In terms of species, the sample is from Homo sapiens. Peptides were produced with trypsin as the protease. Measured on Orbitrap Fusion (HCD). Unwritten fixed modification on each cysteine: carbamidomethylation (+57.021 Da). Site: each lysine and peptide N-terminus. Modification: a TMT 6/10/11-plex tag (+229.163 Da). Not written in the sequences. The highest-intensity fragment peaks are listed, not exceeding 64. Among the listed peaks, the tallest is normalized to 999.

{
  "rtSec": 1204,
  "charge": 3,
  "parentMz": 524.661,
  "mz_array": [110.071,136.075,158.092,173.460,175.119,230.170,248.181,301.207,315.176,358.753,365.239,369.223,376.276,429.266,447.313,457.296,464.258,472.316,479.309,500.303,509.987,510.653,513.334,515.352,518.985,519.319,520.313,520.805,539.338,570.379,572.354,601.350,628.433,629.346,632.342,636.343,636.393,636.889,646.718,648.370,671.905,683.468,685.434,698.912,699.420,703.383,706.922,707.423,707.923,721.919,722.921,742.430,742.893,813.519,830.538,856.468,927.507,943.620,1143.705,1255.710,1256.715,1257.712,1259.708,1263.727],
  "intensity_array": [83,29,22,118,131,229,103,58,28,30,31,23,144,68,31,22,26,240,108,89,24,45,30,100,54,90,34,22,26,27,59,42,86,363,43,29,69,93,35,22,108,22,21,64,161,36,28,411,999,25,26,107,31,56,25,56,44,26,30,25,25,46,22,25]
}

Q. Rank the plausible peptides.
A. AQAELNALKR (prob. 0.99)

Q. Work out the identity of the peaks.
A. y1 (175.12) | y4^2+ (358.75) | y5 (830.54) | y6 (943.62) | y6^2+ (472.32) | y8 (1143.71) | y8^2+ (572.35) | b1 (301.21) | b2 (429.27) | b3 (500.30) | b4 (629.35) | b5 (742.43) | b6 (856.47) | b7 (927.51) | y1-NH3 (158.09) | y2-NH3 (515.35) | y3-NH3 (628.43) | y5-NH3 (813.52) | a4 (601.35) | parent-NH3^3+ (518.99) | intact tag (230.17) | parent-NH3^3+ iso1 (519.32)

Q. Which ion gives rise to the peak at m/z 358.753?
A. Peak at m/z 358.753, assigned y4^2+: the last 4 residues (ALKR), charge 2+.

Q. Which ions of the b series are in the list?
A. b1, b2, b3, b4, b5, b6 and b7.

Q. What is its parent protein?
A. Tumor susceptibility gene 101 protein (TSG101, Q99816), residues 249 to 258.